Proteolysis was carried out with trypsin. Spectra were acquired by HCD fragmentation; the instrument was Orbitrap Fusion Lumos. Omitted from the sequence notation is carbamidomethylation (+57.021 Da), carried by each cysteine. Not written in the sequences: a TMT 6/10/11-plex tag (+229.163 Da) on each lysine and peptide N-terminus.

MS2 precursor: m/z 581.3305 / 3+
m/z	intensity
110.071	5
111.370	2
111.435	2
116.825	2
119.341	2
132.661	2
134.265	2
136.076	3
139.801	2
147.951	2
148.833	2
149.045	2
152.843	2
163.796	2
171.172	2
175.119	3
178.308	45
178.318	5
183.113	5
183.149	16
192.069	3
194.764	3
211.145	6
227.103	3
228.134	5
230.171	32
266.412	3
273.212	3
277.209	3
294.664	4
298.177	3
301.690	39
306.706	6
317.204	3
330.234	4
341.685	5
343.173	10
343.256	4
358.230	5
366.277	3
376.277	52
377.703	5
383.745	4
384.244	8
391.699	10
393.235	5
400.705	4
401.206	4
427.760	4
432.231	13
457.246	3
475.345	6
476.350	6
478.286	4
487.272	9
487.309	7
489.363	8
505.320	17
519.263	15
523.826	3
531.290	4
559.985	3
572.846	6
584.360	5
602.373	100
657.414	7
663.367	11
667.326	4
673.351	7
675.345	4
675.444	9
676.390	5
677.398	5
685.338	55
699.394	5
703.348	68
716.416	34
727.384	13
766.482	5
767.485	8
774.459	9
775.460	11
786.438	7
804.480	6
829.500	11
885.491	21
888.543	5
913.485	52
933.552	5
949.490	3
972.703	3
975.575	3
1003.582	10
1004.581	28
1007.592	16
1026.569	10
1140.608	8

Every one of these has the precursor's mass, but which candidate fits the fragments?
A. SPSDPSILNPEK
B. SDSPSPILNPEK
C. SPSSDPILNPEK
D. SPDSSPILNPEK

B: SDSPSPILNPEK.

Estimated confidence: very strong
Peak identities: 183.15 int(PI-CO), 211.15 int(PI), 227.10 int(PE), 228.13 int(LN), 230.17 whole tag, 298.18 int(SPI), 301.69 y3++, 317.20 b1, 376.28 y1, 432.23 b2, 487.31 y2-H2O, 505.32 y2, 519.26 b3, 584.36 y3-H2O, 602.37 y3, 685.34 b5-H2O, 699.39 y4-NH3, 703.35 b5, 716.42 y4, 829.50 y5, 885.49 a7, 913.49 b7, 1026.57 b8, 1140.61 b9